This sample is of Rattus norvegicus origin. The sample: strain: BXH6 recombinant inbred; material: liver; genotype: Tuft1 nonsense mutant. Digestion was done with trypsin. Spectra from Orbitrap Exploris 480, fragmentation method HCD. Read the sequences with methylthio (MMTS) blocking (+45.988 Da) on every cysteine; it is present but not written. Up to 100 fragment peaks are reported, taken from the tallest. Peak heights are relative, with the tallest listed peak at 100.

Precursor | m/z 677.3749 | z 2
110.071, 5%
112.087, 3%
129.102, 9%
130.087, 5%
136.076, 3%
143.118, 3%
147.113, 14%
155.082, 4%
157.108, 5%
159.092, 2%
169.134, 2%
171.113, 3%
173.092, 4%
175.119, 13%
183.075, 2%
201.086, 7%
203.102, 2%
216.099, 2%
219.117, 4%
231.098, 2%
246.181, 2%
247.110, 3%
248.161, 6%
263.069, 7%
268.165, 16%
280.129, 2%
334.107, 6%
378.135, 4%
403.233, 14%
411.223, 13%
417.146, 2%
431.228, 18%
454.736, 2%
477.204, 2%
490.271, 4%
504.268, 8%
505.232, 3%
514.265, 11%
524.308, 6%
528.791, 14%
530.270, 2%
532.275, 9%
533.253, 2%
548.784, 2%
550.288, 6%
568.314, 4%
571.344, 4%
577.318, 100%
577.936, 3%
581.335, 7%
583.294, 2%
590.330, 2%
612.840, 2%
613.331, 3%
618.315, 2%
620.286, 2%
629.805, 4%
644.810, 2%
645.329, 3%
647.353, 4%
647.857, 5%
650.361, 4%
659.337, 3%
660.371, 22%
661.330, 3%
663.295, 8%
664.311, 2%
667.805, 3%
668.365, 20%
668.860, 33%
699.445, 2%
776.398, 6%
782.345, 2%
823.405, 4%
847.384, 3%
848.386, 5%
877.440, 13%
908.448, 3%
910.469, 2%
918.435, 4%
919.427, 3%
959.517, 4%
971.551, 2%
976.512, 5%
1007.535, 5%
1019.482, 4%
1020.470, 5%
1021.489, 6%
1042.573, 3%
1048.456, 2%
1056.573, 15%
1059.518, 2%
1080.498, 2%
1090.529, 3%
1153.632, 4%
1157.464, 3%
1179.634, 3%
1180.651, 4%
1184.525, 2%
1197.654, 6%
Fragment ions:
668.860	precursor-NH3++
668.365	precursor-H2O++
175.119	y1
1197.654	y11
110.071	Imm-H
157.108	y1-H2O
1179.634	b11
136.076	Imm-Y
112.087	Imm-R-NH3
1042.573	b10
971.551	y9
590.330	b11++
Proposed peptides: {"RPEAAALGLYHR": "fairly confident"}
Chemical formula: C60H96N20O16
Precursor mass error: +2.9 ppm
Matched intensity: 15%
Cleavages seen: 4 of 11
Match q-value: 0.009
Protein: Mitochondrial potassium channel (Ccdc51, Q5PPN7)
Location: 48-59